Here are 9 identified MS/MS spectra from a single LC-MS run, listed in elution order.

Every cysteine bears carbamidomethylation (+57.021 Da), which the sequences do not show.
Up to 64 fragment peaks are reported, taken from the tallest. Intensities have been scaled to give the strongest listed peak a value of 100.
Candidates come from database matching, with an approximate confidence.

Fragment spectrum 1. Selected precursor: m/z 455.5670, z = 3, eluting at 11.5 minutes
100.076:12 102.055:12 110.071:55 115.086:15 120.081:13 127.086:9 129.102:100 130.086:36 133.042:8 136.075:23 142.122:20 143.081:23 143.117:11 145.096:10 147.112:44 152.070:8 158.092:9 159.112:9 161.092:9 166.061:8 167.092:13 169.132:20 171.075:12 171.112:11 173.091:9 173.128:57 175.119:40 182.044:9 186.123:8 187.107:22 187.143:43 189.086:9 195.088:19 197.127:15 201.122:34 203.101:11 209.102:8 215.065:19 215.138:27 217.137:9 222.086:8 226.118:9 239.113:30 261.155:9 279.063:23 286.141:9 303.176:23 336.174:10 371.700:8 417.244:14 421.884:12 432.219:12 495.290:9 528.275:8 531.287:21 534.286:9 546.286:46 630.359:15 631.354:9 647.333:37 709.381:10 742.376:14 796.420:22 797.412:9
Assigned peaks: y(1) +K (147.112) | y(3)²⁺ +SS (161.092) | y(5) +NV (534.286) | y(6)²⁺ +H (336.174) | y(7) +A (742.376) | y(10)²⁺ +AEI (528.275) | y(12)³⁺ +HA (421.884) | b(2) +TH (239.113) | y(1)-H2O (129.102) | y(1)-NH3 (130.086) | imm. E (102.055) | imm. H (110.071)
Possible sequences: {"THAAEIAHNVSSK": "99%"}
Formula: C57H93N19O20
Precursor error: -3.8 ppm
Backbone bonds with an ion: 8 of 12
Observed mass: 1363.679 Da

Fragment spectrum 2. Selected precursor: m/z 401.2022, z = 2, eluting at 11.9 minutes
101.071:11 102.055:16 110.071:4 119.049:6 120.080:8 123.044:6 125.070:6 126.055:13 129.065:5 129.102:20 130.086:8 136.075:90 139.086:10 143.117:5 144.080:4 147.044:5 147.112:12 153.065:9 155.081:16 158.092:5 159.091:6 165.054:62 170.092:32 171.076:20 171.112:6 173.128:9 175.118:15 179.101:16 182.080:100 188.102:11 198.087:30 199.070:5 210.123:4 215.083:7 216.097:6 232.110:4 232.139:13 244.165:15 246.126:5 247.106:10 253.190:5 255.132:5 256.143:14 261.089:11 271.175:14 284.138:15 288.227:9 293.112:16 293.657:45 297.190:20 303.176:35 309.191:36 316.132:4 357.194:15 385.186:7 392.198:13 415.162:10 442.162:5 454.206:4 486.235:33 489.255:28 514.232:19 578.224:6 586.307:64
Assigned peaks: y(1) +R (175.118) | y(2) +G (232.139) | y(3) +A (303.176) | y(4) +W (489.255) | y(5) +P (586.307) | y(5)²⁺ (293.657) | b(2) +QS (216.097) | y(1)-NH3 (158.092) | b(2)-H2O (198.087) | b(2)-NH3 (199.070) | a(1) (101.071) | a(2) (188.102) | precursor-H2O²⁺ (392.198) | imm. W (159.091)
Possible sequences: {"QSPWAGR": "99%"}
Formula: C35H52N12O10
Precursor error: -3.8 ppm
Backbone bonds with an ion: 5 of 6
Observed mass: 800.390 Da

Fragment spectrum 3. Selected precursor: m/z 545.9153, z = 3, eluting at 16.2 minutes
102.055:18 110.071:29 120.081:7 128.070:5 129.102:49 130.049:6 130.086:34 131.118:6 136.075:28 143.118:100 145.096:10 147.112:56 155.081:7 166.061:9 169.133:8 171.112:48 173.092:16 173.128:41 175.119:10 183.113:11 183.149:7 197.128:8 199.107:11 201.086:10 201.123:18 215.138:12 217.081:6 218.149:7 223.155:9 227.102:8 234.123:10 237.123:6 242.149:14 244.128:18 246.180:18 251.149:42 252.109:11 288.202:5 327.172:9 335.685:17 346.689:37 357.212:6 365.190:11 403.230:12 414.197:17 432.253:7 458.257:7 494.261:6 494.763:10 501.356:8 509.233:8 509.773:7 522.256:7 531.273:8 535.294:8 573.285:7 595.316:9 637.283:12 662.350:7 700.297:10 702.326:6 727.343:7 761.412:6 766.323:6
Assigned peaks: y(1) +K (147.112) | y(2) +V (246.180) | y(4) +M[Oxidation]E (522.256) | y(5) +D (637.283) | y(6) +E (766.323) | b(2) +AV (171.112) | b(5) +LHN (535.294) | y(1)-H2O (129.102) | y(1)-NH3 (130.086) | y(3)-H2O (357.212) | y(4)-CH4SO (458.257) | y(5)-CH4SO (573.285) | y(6)-CH4SO (702.326) | a(2) (143.118) | LHN internal (365.190) | imm. E (102.055) | imm. H (110.071) | imm. Y (136.075)
Possible sequences: {"AVLHNYGDEDM[Oxidation]EVK": "99%"}
Formula: C69H106N18O26S
Precursor error: -0.3 ppm
Backbone bonds with an ion: 7 of 13
Observed mass: 1634.724 Da

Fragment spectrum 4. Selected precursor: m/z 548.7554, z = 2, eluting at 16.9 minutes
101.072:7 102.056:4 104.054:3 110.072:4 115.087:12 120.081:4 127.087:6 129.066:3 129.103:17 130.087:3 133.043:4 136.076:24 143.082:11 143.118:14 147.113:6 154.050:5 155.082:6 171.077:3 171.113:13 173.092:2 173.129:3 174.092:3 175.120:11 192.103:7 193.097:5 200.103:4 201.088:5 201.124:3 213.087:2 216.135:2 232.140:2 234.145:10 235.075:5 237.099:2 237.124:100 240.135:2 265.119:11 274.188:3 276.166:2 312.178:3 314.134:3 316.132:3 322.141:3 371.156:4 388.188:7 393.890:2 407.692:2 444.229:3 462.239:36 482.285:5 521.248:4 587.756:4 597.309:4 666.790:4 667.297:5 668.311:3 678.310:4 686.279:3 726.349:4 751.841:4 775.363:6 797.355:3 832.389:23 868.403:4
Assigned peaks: y(1) +K (147.113) | y(2) +S (234.145) | y(4) +PM (462.239) | y(6) +TD (678.310) | y(7) +P (775.363) | y(7)²⁺ (388.188) | y(8) +G (832.389) | b(2) +TY (265.119) | b(3) +G (322.141) | y(1)-H2O (129.103) | y(1)-NH3 (130.087) | y(2)-H2O (216.135) | y(4)-H2O (444.229) | y(8)-H2O²⁺ (407.692) | a(2) (237.124) | GP-CO internal (127.087) | GP internal (155.082) | DP internal (213.087) | PTD internal (314.134) | PMS internal (316.132) | GPTD internal (371.156) | imm. M (104.054) | imm. Y (136.076)
Possible sequences: {"TYGPTDPMSK": "90%"}
Formula: C47H73N11O17S
Precursor error: +5.1 ppm
Backbone bonds with an ion: 6 of 9
Observed mass: 1095.496 Da

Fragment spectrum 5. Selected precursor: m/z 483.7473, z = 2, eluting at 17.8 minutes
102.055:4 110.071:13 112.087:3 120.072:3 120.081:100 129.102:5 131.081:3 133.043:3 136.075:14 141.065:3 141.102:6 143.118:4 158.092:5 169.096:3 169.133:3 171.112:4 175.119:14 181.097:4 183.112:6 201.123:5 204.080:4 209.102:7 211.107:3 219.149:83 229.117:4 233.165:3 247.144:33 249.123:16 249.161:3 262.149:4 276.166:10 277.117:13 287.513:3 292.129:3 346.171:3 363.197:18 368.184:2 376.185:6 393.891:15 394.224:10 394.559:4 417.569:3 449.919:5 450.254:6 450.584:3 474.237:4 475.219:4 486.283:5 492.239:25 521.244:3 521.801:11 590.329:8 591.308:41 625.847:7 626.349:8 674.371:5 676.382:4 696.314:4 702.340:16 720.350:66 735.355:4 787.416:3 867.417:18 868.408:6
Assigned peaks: y(1) +R (175.119) | y(2) +S (262.149) | y(3) +T (363.197) | y(4) +E (492.239) | y(5) +V (591.308) | y(6) +E (720.350) | y(7) +F (867.417) | b(2) +VF (247.144) | b(3) +E (376.185) | y(1)-NH3 (158.092) | y(3)-NH3 (346.171) | y(6)-H2O (702.340) | a(2) (219.149) | EV-CO internal (201.123) | EV-H2O internal (211.107) | EV internal (229.117) | FE-CO internal (249.123) | FE internal (277.117) | imm. E (102.055) | imm. R-NH3 (112.087) | imm. F (120.081)
Possible sequences: {"VFEVETSR": "99%"}
Formula: C42H67N11O15
Precursor error: -1.8 ppm
Backbone bonds with an ion: 7 of 7
Observed mass: 965.480 Da

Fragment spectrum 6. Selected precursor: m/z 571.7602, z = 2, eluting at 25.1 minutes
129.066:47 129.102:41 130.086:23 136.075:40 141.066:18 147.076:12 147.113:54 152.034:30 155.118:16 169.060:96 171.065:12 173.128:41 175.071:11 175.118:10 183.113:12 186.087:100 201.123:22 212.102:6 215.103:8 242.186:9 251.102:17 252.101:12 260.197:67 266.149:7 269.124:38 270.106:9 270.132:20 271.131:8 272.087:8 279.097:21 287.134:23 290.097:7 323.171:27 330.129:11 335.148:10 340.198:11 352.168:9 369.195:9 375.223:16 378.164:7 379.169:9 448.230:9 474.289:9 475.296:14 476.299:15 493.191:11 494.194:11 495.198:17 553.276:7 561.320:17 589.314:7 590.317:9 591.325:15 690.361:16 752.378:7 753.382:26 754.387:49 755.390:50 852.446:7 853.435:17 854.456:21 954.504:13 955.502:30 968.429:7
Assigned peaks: y(1) +R (175.118) | y(2) +C (335.148) | y(3) +L (448.230) | y(4) +L (561.320) | y(5) +E (690.361) | y(6) +Y (853.435) | b(2) +SS (175.071) | b(3) +D (290.097) | b(3)-H2O (272.087) | a(2) (147.076) | imm. Y (136.075)
Possible sequences: {"SSDYELLCR": "90%"}
Formula: C47H75N13O18S
Precursor error: -1.3 ppm
Backbone bonds with an ion: 7 of 8
Observed mass: 1141.506 Da

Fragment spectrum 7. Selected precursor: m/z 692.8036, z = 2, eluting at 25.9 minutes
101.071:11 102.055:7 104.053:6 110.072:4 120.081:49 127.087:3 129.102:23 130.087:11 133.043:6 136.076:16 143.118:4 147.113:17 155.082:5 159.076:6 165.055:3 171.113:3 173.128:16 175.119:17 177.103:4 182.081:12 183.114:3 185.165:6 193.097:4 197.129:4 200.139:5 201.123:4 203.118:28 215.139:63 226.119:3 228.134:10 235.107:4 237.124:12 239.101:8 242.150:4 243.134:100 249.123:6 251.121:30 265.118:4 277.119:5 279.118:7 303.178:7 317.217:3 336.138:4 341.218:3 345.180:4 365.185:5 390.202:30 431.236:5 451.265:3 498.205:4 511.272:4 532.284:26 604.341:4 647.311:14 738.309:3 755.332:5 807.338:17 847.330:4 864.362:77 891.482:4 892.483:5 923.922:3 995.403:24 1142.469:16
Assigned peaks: y(1) +R (175.119) | y(2) +Q (303.178) | y(3) +Q (431.236) | y(4) +T (532.284) | y(5) +D (647.311) | y(6) +C (807.338) | y(7) +G (864.362) | y(8) +M (995.403) | y(8)²⁺ (498.205) | y(9) +F (1142.469) | b(2) +LE (243.134) | b(3) +F (390.202) | y(7)-NH3 (847.330) | a(2) (215.139) | EF-CO internal (249.123) | FM-CO internal (251.121) | EF internal (277.119) | FM internal (279.118) | FMG internal (336.138) | imm. Q (101.071) | imm. E (102.055) | imm. M (104.053) | imm. F (120.081) | imm. C(cam) (133.043)
Possible sequences: {"LEFMGCDTQQR": "99%"}
Formula: C56H89N17O20S2
Precursor error: +1.1 ppm
Backbone bonds with an ion: 9 of 10
Observed mass: 1383.593 Da

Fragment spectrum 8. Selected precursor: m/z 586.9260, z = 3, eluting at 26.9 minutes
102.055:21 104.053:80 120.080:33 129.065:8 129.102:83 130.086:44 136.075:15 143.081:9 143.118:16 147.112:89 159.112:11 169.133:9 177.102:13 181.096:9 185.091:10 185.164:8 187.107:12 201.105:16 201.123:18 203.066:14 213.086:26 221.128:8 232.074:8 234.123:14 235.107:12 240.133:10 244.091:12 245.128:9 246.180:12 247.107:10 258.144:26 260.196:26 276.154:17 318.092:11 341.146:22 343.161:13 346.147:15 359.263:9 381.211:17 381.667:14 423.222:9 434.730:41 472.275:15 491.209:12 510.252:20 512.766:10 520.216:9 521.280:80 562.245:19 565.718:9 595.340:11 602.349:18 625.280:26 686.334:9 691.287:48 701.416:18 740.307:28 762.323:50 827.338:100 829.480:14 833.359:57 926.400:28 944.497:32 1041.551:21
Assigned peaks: y(1) +K (147.112) | y(2) +E (276.154) | y(3) +F (423.222) | y(4) +S (510.252) | y(5) +D (625.280) | y(6) +D (740.307) | y(7) +S (827.338) | y(8) +V (926.400) | b(4) (491.209) | b(5) +A (562.245) | b(6) +E (691.287) | b(6)²⁺ (346.147) | b(7) +A (762.323) | b(7)²⁺ (381.667) | b(8) +A (833.359) | y(1)-H2O (129.102) | y(1)-NH3 (130.086) | y(2)-H2O (258.144) | AA internal (143.081) | VS-CO internal (159.112) | VS internal (187.107) | SD internal (203.066) | CA internal (232.074) | SF internal (235.107) | SDD internal (318.092) | AAEA internal (343.161) | imm. E (102.055) | imm. M (104.053) | imm. F (120.080)
Possible sequences: {"KMCAAEAAVSDDSFEK": "99%"}
Formula: C72H115N19O28S2
Precursor error: -2.2 ppm
Backbone bonds with an ion: 12 of 15
Observed mass: 1757.756 Da
Likely interfering peptide: MPDQVNEVLK (2+), giving y(2) (260.196) | y(3) (359.263) | y(5) (602.349) | y(6) (701.416) | y(8) (944.497) | y(9) (1041.551)

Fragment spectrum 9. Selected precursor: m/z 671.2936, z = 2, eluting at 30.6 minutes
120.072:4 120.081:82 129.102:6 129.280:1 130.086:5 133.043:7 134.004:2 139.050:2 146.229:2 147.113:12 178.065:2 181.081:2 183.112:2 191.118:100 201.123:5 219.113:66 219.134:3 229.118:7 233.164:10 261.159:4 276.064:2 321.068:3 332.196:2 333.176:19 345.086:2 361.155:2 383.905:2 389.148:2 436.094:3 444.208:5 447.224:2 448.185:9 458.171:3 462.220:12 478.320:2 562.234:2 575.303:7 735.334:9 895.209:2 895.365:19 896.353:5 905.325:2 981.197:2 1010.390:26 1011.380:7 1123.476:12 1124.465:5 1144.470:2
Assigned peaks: y(1) +K (147.113) | y(3) +GE (333.176) | y(4) +E (462.220) | y(5) +I (575.303) | y(6) +C (735.334) | y(7) +C (895.365) | y(7)²⁺ (448.185) | y(8) +D (1010.390) | y(9) +L (1123.476) | b(2) +AF (219.113) | b(3) +L (332.196) | b(4) +D (447.224) | y(1)-H2O (129.102) | y(1)-NH3 (130.086) | y(4)-H2O (444.208) | a(2) (191.118) | LD-CO internal (201.123) | LD internal (229.118) | FL-CO internal (233.164) | FL internal (261.159) | DC internal (276.064) | CC internal (321.068) | LDC internal (389.148) | DCC internal (436.094) | imm. F (120.081) | imm. C(cam) (133.043)
Possible sequences: {"AFLDCCIEGEK": "99%"}
Formula: C56H88N14O20S2
Precursor error: -1.1 ppm
Backbone bonds with an ion: 8 of 10
Observed mass: 1340.573 Da

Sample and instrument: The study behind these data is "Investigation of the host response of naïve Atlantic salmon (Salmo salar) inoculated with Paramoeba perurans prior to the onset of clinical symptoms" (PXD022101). The sample under study is from Salmo salar. Conditions of this sample: material: blood serum. Digestion protease: trypsin. Instrument: Q Exactive; fragmentation: HCD.